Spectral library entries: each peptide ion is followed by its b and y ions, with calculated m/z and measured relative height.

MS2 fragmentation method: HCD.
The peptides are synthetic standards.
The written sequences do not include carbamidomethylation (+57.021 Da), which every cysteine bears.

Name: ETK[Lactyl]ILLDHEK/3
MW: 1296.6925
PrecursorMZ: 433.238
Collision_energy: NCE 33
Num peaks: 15
147.113 38 y1
207.111 18 y3 2+
264.624 11 y4 2+
276.155 23 y2
321.166 10 y5 2+
377.708 15 y6 2+
413.214 100 y3
431.214 18 b3
434.250 4 y7 2+
528.241 75 y4
534.308 4 y8 2+
544.298 4 b4
641.325 81 y5
754.409 58 y6
867.493 15 y7

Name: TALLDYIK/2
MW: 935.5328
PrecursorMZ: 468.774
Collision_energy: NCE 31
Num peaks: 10
147.113 21 y1
173.092 78 b2
260.197 13 y2
286.176 12 b3
423.260 18 y3
514.287 3 b5
538.287 30 y4
651.371 48 y5
764.455 100 y6
835.492 18 y7

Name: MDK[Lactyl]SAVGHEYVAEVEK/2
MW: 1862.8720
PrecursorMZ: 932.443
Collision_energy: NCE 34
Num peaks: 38
147.113 58 y1
247.075 7 b2
276.155 67 y2
375.224 49 y3
447.191 82 b3
504.266 23 y4
514.229 12 b9 2+
534.223 26 b4
575.304 56 y5
580.783 7 y10 2+
595.761 13 b10 2+
605.260 17 b5
630.317 6 y11 2+
645.295 9 b11 2+
665.836 8 y12 2+
674.372 24 y6
680.814 6 b12 2+
704.328 10 b6
709.352 15 y13 2+
745.335 7 b13 2+
761.350 5 b7
809.410 22 y14 2+
837.435 35 y7
866.923 14 y15 2+
898.409 20 b8
966.478 32 y8
1027.451 40 b9
1103.537 39 y9
1160.558 100 y10
1190.515 46 b10
1259.627 32 y11
1289.583 35 b11
1330.664 22 y12
1360.620 28 b12
1417.696 32 y13
1489.663 44 b13
1588.731 13 b14
1717.774 7 b15

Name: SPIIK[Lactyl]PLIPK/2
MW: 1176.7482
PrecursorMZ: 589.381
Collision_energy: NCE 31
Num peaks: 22
147.113 23 y1
185.092 52 b2
244.166 100 y2
284.197 1 y5 2+
298.176 50 b3
354.718 1 b6 2+
357.250 4 y3
384.255 4 y6 2+
411.260 28 b4
440.797 5 y7 2+
470.334 1 y4
497.339 3 y8 2+
545.865 17 y9 2+
567.386 45 y5
611.376 16 b5
708.429 1 b6
767.503 39 y6
821.513 7 b7
880.587 37 y7
934.597 7 b8
993.671 17 y8
1090.723 2 y9

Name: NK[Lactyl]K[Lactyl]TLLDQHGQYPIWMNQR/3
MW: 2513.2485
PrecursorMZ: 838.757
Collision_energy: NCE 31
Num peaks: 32
175.119 100 y1
258.145 14 b3 2+
315.166 80 b2
367.674 2 y5 2+
417.220 46 y3
479.266 1 b7 2+
515.282 72 b3
543.295 8 b8 2+
548.261 22 y4
554.274 11 y8 2+
618.303 3 y9 2+
715.343 10 y11 2+
734.340 30 y5
779.373 1 y12 2+
785.897 2 b12 2+
836.886 16 y13 2+
847.424 10 y6
893.428 17 y14 2+
944.477 93 y7
949.970 11 y15 2+
984.005 2 b15 2+
1000.494 22 y16 2+
1049.525 2 b16 2+
1085.584 1 b8
1100.552 27 y17 2+
1106.546 9 b17 2+
1107.540 23 y8
1222.643 4 b9
1235.599 14 y9
1292.620 41 y10
1407.723 4 b11
1429.679 10 y11

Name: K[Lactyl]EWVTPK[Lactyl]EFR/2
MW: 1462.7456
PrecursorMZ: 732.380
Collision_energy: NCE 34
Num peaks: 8
175.119 100 y1
322.187 19 y2
330.166 79 b2
516.245 45 b3
748.399 58 y5
849.446 36 y6
948.515 22 y7
1134.594 21 y8

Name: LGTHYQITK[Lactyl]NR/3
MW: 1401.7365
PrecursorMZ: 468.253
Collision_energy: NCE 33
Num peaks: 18
171.113 9 b2
175.119 24 y1
245.143 1 y3 2+
289.162 22 y2
295.666 3 y4 2+
409.219 8 b4
489.278 48 y3
557.798 5 b9 2+
566.299 21 y8 2+
572.283 8 b5
590.326 100 y4
616.823 5 y9 2+
645.333 23 y10 2+
700.341 23 b6
703.410 39 y5
831.468 43 y6
994.532 53 y7
1131.591 2 y8

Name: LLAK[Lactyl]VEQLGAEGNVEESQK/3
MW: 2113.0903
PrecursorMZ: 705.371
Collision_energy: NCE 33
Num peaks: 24
147.113 26 y1
181.605 11 y3 2+
227.175 25 b2
275.171 7 y2
298.213 6 b3
362.203 36 y3
363.723 11 b6 2+
427.753 13 b7 2+
491.246 35 y4
498.329 29 b4
512.805 4 b9 2+
597.397 32 b5
620.289 72 y5
719.357 29 y6
726.440 17 b6
833.400 22 y7
854.498 55 b7
890.421 100 y8
967.582 9 b8
1019.464 43 y9
1024.604 12 b9
1090.501 21 y10
1095.641 4 b10
1260.607 12 y12

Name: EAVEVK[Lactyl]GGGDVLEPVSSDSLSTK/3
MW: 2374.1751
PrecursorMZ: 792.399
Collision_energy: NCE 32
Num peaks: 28
147.113 100 y1
201.087 26 b2
300.155 38 b3
335.193 11 y3
429.198 21 b4
448.277 5 y4
510.764 16 y10 2+
535.309 2 y5
650.336 16 y6
728.383 35 b6
737.368 21 y7
767.386 29 y15 2+
776.399 56 b15 2+
824.400 75 y8
824.407 75 y17 2+
899.447 7 b9
923.468 10 y9
924.465 8 y18 2+
964.460 31 b19 2+
1014.474 25 b10
1020.521 69 y10
1113.542 21 b11
1123.573 17 y22 2+
1149.563 40 y11
1226.626 3 b12
1355.669 2 b13
1476.743 2 y14
1647.807 7 y17

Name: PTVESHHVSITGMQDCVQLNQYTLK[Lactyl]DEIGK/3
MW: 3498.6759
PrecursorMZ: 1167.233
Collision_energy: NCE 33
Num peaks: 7
147.113 76 y1
204.134 84 y2
298.176 81 b3
317.218 72 y3
446.261 100 y4
561.288 87 y5
1188.601 93 b11

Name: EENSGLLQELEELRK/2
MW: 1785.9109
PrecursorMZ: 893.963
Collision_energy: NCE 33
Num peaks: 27
147.113 4 y1
259.092 14 b2
303.214 13 y2
373.135 8 b3
416.298 20 y3
460.167 3 b4
517.189 7 b5
522.788 3 y8 2+
545.341 20 y4
579.330 6 y9 2+
630.273 9 b6
635.872 2 y10 2+
664.383 4 y11 2+
674.383 27 y5
707.899 8 y12 2+
743.357 4 b7
764.920 13 y13 2+
787.467 34 y6
829.441 4 y14 2+
871.416 2 b8
916.510 60 y7
1044.568 91 y8
1157.652 100 y9
1270.737 23 y10
1327.758 45 y11
1414.790 20 y12
1528.833 11 y13